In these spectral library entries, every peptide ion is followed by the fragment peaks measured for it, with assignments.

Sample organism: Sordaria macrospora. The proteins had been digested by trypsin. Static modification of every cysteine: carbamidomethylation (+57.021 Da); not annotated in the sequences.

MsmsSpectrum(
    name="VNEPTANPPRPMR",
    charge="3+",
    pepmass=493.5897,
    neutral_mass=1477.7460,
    peaks={
    102.055: (14, "Imm-E"),
    129.102: 14,
    169.097: 39,
    171.113: (12, "int(PT-CO)"),
    175.119: (40, "y(1)"),
    181.098: (11, "int(PT-H2O)"),
    186.124: (22, "a(2)"),
    199.108: (13, "int(PT)"),
    214.119: (135, "b(2)"),
    216.098: (23, "int(NE-CO)"),
    226.082: (28, "int(NE-H2O)"),
    244.093: (44, "int(NE)"),
    298.141: 12,
    326.134: (29, "b(3)-NH3"),
    343.161: (27, "b(3)"),
    368.699: (24, "y(6)-NH3^2"),
    379.538: (35, "y(10)^3"),
    384.187: (18, "int(PTAN)"),
    393.176: 82,
    403.212: (22, "y(3)"),
    425.721: (12, "y(7)-NH3^2"),
    469.753: (53, "y(8)^2"),
    546.790: 14,
    624.318: (75, "y(11)-H2O^2"),
    639.337: (16, "y(5)-NH3"),
    681.832: (42, "y(12)-NH3^2"),
    736.393: (64, "y(6)-NH3"),
    753.419: (141, "y(6)"),
    850.434: (18, "y(7)-NH3"),
    867.459: (46, "y(7)"),
    921.466: (17, "y(8)-NH3"),
    962.479: 17,
    1039.535: 188,
    1049.527: 17,
    1118.591: (59, "y(10)-H2O"),
    1136.601: (999, "y(10)"),
    1265.641: (163, "y(11)"),
    1343.663: 31,
    1344.649: 66,
    1379.682: (111, "y(12)")
}
)
How sure: 0.99

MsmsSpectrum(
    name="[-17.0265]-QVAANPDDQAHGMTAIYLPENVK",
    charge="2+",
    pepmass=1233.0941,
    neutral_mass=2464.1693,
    peaks={
    227.102: (46, "int(PE)"),
    257.124: (51, "int(AAN)"),
    282.144: (82, "b(3)"),
    341.145: (159, "int(PEN)"),
    353.182: (63, "b(4)"),
    360.224: (112, "y(3)"),
    412.218: 77,
    440.213: (132, "int(PENV)"),
    456.172: (78, "int(PDDQ)"),
    467.224: (71, "b(5)"),
    569.294: (110, "y(5)-NH3"),
    586.319: (999, "y(5)"),
    699.406: (209, "y(6)"),
    862.468: (180, "y(7)"),
    887.444: 43,
    975.549: (59, "y(8)"),
    993.436: (69, "b(10)"),
    1000.484: 186,
    1046.592: (51, "y(9)"),
    1130.479: (127, "b(11)"),
    1147.637: (62, "y(10)"),
    1224.583: (51, "prec-NH3^2"),
    1300.553: (54, "b(13)-H2O"),
    1318.541: (60, "b(13)"),
    1319.556: 63,
    1335.699: (213, "y(12)"),
    1413.647: 85,
    1419.586: (45, "b(14)"),
    1472.746: (91, "y(13)"),
    1473.758: (155, "y(13) M+1"),
    1490.638: (113, "b(15)"),
    1543.792: (65, "y(14)"),
    1603.709: (199, "b(16)"),
    1766.777: (240, "b(17)"),
    1786.871: (61, "y(16)"),
    1851.858: (64, "a(18)"),
    1878.897: 152,
    1879.867: (472, "b(18)"),
    1880.760: 46,
    1998.950: (108, "y(18)")
}
)
How sure: 0.99

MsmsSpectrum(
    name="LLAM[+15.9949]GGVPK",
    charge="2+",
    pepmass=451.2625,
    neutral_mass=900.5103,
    peaks={
    70.064: (47, "Imm-P"),
    72.081: (35, "Imm-V"),
    84.081: (58, "Imm-K-NH3"),
    86.097: (999, "Imm-L/I"),
    129.102: (71, "y(1)-H2O"),
    138.055: 48,
    147.113: (46, "y(1)"),
    157.134: (30, "int(LA-CO)"),
    185.128: (28, "int(LA)"),
    196.534: 36,
    199.181: (820, "a(2)"),
    202.053: 35,
    219.080: (29, "int(AM[+15.9949])"),
    226.155: (73, "y(2)-H2O"),
    227.175: (247, "b(2)"),
    244.165: (472, "y(2)"),
    298.212: (41, "b(3)"),
    302.659: (22, "y(6)^2"),
    306.179: (44, "y(7)-CH4SO^2"),
    333.122: (33, "int(AM[+15.9949]GG)"),
    338.177: (49, "y(7)^2"),
    340.198: 17,
    343.234: (23, "y(3)"),
    361.154: (32, "int(M[+15.9949]GGV)"),
    368.191: 70,
    387.216: 26,
    394.720: (74, "y(8)^2"),
    404.197: 71,
    432.190: 109,
    457.277: (171, "y(5)"),
    481.275: 30,
    517.279: 14,
    540.312: (47, "y(6)-CH4SO"),
    545.272: 25,
    604.310: (91, "y(6)"),
    611.351: (282, "y(7)-CH4SO"),
    665.312: 27,
    675.350: (459, "y(7)"),
    724.434: (30, "y(8)-CH4SO"),
    788.431: (71, "y(8)")
}
)
How sure: 0.99

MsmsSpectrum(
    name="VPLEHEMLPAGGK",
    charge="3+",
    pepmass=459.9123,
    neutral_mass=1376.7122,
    peaks={
    102.053: 51,
    104.053: (66, "Imm-M"),
    110.072: (105, "Imm-H"),
    129.102: (119, "y(1)-H2O"),
    147.113: (81, "y(1)"),
    169.133: (62, "a(2)"),
    183.150: (150, "int(PL-CO)"),
    204.134: (86, "y(2)"),
    211.144: (105, "int(PL)"),
    215.125: (175, "y(5)^2"),
    261.156: (259, "y(3)"),
    267.109: (131, "int(EH)"),
    283.140: (49, "int(PAGG)"),
    301.152: 48,
    303.648: 169,
    332.193: (163, "y(4)"),
    340.187: (91, "int(PLE)"),
    355.172: 61,
    369.169: 172,
    408.189: 48,
    411.237: 62,
    411.712: 66,
    429.246: (999, "y(5)"),
    477.243: (97, "int(PLEH)"),
    525.759: (84, "y(10)-H2O^2"),
    534.757: (68, "y(10)^2"),
    542.330: (155, "y(6)"),
    606.288: (222, "int(PLEHE)"),
    639.830: (340, "y(12)^2"),
    640.322: 102,
    673.371: (238, "y(7)"),
    705.358: (56, "b(6)"),
    737.328: (364, "int(PLEHEM)"),
    802.412: (277, "y(8)"),
    822.415: 48,
    850.415: 247,
    939.473: (427, "y(9)"),
    1068.518: (95, "y(10)"),
    1181.592: (251, "y(11)"),
    1278.653: (204, "y(12)")
}
)
How sure: 0.99